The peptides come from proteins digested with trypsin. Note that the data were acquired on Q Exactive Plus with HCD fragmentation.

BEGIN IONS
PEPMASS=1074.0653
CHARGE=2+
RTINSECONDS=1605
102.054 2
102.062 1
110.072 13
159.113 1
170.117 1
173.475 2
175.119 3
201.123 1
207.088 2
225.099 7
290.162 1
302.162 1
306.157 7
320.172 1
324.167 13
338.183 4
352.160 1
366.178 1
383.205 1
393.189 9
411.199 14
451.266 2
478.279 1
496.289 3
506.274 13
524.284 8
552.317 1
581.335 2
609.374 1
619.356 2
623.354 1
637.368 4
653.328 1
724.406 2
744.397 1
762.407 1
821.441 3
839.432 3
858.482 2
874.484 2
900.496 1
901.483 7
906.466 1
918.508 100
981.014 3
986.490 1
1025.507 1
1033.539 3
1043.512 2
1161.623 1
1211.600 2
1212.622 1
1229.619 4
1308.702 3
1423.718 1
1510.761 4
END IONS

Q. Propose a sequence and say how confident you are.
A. SVHSLISDFKDPPTAK(hib)YR
Posterior probability: 90%
Not ruled out: -

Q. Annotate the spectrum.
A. 175.12 = y_1 | 338.18 = y_2 | 552.32 = y_3 | 623.35 = y_4 | 918.51 = y_7 | 1033.54 = y_8 | 1161.62 = y_9 | 1308.70 = y_10 | 1510.76 = y_12 | 981.01 = y_16^2 | 324.17 = b_3 | 411.20 = b_4 | 524.28 = b_5 | 637.37 = b_6 | 724.41 = b_7 | 839.43 = b_8 | 986.49 = b_9 | 1229.62 = b_11 | 1423.72 = b_13 | 320.17 = y_2-H2O | 900.50 = y_7-H2O | 901.48 = y_7-NH3 | 306.16 = b_3-H2O | 393.19 = b_4-H2O | 506.27 = b_5-H2O | 619.36 = b_6-H2O | 1211.60 = b_11-H2O | 159.11 = a_2 | 383.21 = a_4 | 496.29 = a_5 | 609.37 = a_6 | 201.12 = int(SL) | 207.09 = int(HS-H2O) | 225.10 = int(HS) | 451.27 = int(HSLI) | 581.34 = int(PPTAK(hib)) | 744.40 = int(PPTAK(hib)Y) | 110.07 = H immonium

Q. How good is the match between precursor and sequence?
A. theoretical_mz=1074.0602; error=+4.7 ppm.

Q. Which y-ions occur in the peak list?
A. y1, y2, y3, y4, y7, y8, y9, y10, y12 and y16.

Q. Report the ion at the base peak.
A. m/z 918.508 represents y_7, namely the last 7 residues (PPTAKYR), charge 1+.

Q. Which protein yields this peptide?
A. Syntaxin-binding protein 1 (Stxbp1, O08599), residues 83 to 100.